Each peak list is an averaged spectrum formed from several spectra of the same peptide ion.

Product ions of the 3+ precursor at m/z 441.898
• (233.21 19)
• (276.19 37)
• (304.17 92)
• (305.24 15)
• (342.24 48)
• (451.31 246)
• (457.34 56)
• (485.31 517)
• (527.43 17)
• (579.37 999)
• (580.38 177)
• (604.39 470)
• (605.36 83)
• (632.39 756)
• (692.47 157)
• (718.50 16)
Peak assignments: 304.17 [y2 +ER], 451.31 [y3 +F], 579.37 [y5 +GA], 692.47 [y6 +L], 485.31 [b5], 632.39 [b6 +F], 457.34 [a5], 580.38 [y5 isotope]
Interpretation: ARADAFLGAFER (probable)
Chemical formula: C59H90N18O17 | Explained intensity: 81% | Stretches of unproven order: A1-A5, G8-A9, E11-R12

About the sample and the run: Species of origin: Zea mays. Which fragmentation method? HCD. Expect fragment mass errors of up to 0.5 m/z.